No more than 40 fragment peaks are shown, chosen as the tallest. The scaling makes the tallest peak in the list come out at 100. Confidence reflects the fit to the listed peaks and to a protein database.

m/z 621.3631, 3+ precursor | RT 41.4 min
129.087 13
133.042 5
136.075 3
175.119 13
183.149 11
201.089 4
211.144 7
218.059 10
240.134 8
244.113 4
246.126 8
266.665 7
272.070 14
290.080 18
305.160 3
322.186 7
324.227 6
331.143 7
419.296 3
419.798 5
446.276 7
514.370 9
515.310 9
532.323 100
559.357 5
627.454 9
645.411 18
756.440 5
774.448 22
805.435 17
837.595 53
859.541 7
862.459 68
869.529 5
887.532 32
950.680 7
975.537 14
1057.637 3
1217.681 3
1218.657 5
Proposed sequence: KFAVLGTGLLGC[Carbamidomethyl]IPIFR
Conf.: confident
PTMs: carbamidomethylation on C12; Monoisotopic mass: 1861.0648 Da; Error: +1.4 ppm; Bonds covered: 10 of 16; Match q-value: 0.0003; Residues the ladder does not order: K1-V4, G6-G8, P14-I15
Ions assigned: 175.119 y1 +R | 322.186 y2 +F | 532.323 y4 +PI | 266.665 y4++ | 645.411 y5 +I | 805.435 y6 +C[Carbamidomethyl] | 862.459 y7 +G | 975.537 y8 +L | 446.276 b4 | 559.357 b5 +L | 774.448 b8 +GTG | 887.532 b9 +L | 1057.637 b11 +LG | 305.160 y2-NH3 | 756.440 b8-H2O | 869.529 b9-H2O | 859.541 a9 | 183.149 internal-IP-CO | 211.144 internal-IP | 218.059 internal-GC[Carbamidomethyl] | 324.227 internal-IPI | 331.143 internal-LGC[Carbamidomethyl] | 133.042 imm C(cam)

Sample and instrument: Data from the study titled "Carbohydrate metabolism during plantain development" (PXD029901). In terms of species, the sample is from Musa AAB Group. Fruit pulp proteomes of two plantain banana cultivars were followed from bunch emergence to maturity to study starch and sugar synthesis and breakdown. Five plants per cultivar were sampled repeatedly, one fruit per plant, at successive weeks after bunch emergence (6 to 12 weeks analysed by proteomics), combined with metabolite quantification and flux modelling. Proteolysis was carried out with trypsin. The instrument was Q Exactive.